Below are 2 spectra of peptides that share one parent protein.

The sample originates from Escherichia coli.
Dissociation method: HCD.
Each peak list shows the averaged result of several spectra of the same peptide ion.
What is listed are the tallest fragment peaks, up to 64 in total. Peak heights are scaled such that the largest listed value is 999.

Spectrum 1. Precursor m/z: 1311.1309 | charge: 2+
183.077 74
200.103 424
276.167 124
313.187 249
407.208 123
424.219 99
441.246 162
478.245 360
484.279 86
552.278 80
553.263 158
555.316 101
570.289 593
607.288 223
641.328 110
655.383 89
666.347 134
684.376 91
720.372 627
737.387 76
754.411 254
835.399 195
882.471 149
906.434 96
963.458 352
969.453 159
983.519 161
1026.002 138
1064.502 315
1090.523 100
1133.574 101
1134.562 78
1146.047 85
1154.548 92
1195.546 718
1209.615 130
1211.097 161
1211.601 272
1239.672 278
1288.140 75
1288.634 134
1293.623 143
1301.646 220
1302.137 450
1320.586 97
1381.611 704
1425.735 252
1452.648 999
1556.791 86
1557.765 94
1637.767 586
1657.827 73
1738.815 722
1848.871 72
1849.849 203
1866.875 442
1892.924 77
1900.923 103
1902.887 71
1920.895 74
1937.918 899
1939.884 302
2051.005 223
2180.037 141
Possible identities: {"AQLQEIAQTK(cm)AADMTGADIEAMTR": "99%"}
Fragment annotation:
183.077 74 b2-NH3
200.103 424 b2
276.167 124 y2
313.187 249 b3
407.208 123 y3
424.219 99 b4-NH3
441.246 162 b4
478.245 360 y4
484.279 86 internal-LQEI
552.278 80 b5-H2O
553.263 158 b5-NH3
555.316 101 n/a
570.289 593 b5
607.288 223 y5
641.328 110 n/a
655.383 89 n/a
666.347 134 b6-NH3
684.376 91 n/a
720.372 627 y6
737.387 76 b7-NH3
754.411 254 b7
835.399 195 y7
882.471 149 b8
906.434 96 y8
963.458 352 y9
969.453 159 n/a
983.519 161 b9
1026.002 138 n/a
1064.502 315 y10
1090.523 100 n/a
1133.574 101 n/a
1134.562 78 n/a
1146.047 85 y21-H2O++
1154.548 92 n/a
1195.546 718 y11
1209.615 130 n/a
1211.097 161 n/a
1211.601 272 n/a
1239.672 278 n/a
1288.140 75 n/a
1288.634 134 n/a
1293.623 143 n/a
1301.646 220 n/a
1302.137 450 prec-H2O++
1320.586 97 n/a
1381.611 704 y13
1425.735 252 n/a
1452.648 999 y14
1556.791 86 n/a
1557.765 94 b14
1637.767 586 n/a
1657.827 73 n/a
1738.815 722 n/a
1848.871 72 n/a
1849.849 203 y17-H2O
1866.875 442 n/a
1892.924 77 n/a
1900.923 103 n/a
1902.887 71 n/a
1920.895 74 y18-H2O
1937.918 899 n/a
1939.884 302 n/a
2051.005 223 n/a
2180.037 141 n/a

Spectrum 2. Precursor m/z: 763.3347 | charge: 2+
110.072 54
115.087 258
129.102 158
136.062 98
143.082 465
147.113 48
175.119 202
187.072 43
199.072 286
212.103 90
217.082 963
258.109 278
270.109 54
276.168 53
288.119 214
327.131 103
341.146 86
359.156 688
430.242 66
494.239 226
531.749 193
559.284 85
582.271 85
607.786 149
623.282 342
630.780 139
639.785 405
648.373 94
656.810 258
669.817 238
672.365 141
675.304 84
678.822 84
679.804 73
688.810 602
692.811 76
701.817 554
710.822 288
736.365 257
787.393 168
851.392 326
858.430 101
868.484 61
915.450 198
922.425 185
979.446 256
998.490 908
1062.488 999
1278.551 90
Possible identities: {"AADMT(cam)GADIEAM(ox)TR": "99%"}
Fragment annotation:
110.072 54 n/a
115.087 258 a2
129.102 158 n/a
136.062 98 n/a
143.082 465 b2
147.113 48 n/a
175.119 202 y1
187.072 43 n/a
199.072 286 n/a
212.103 90 n/a
217.082 963 n/a
258.109 278 b3
270.109 54 n/a
276.168 53 y2
288.119 214 n/a
327.131 103 n/a
341.146 86 n/a
359.156 688 n/a
430.242 66 y4-CH4SO
494.239 226 y4
531.749 193 n/a
559.284 85 y5-CH4SO
582.271 85 n/a
607.786 149 n/a
623.282 342 y5
630.780 139 n/a
639.785 405 n/a
648.373 94 n/a
656.810 258 n/a
669.817 238 n/a
672.365 141 y6-CH4SO
675.304 84 n/a
678.822 84 n/a
679.804 73 n/a
688.810 602 n/a
692.811 76 n/a
701.817 554 n/a
710.822 288 n/a
736.365 257 y6
787.393 168 y7-CH4SO
851.392 326 y7
858.430 101 y8-CH4SO
868.484 61 n/a
915.450 198 y9-CH4SO
922.425 185 y8
979.446 256 y9
998.490 908 n/a
1062.488 999 n/a
1278.551 90 n/a

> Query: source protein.
Large ribosomal subunit protein uL11 (rplK, P0A7J7).

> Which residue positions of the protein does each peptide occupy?
AQLQEIAQTKAADMTGADIEAMTR (104-127), AADMTGADIEAMTR (114-127).

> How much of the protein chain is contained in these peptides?
17%, that is 24 of 142 residues.